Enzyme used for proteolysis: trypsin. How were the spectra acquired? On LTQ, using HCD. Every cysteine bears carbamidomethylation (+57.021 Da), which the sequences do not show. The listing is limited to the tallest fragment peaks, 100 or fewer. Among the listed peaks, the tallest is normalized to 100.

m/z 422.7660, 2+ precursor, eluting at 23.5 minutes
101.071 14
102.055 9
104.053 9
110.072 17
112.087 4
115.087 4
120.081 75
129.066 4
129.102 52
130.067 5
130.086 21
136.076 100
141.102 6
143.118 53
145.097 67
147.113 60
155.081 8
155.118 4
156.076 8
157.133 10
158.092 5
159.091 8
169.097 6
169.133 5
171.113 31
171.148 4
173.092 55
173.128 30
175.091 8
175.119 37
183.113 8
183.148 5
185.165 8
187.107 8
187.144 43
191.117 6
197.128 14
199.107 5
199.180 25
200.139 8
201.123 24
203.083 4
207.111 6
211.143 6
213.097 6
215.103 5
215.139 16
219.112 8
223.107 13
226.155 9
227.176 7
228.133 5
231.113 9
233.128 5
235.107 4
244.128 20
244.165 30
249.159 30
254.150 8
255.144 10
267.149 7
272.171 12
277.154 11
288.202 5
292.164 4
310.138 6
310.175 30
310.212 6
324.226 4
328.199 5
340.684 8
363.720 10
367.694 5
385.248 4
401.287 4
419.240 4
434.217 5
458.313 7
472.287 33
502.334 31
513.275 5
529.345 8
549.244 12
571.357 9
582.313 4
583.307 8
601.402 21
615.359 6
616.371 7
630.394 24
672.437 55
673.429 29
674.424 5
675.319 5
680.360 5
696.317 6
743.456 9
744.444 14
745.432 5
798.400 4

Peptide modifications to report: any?
None.

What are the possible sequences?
{"TAAVTLLR": "99%"}

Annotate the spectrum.
145.097	a2
672.437	y6
173.092	b2
175.119	y1
502.334	y4
601.402	y5
244.128	b3
155.081	b2-H2O
288.202	y2
158.092	y1-NH3
401.287	y3
112.087	immonium R-NH3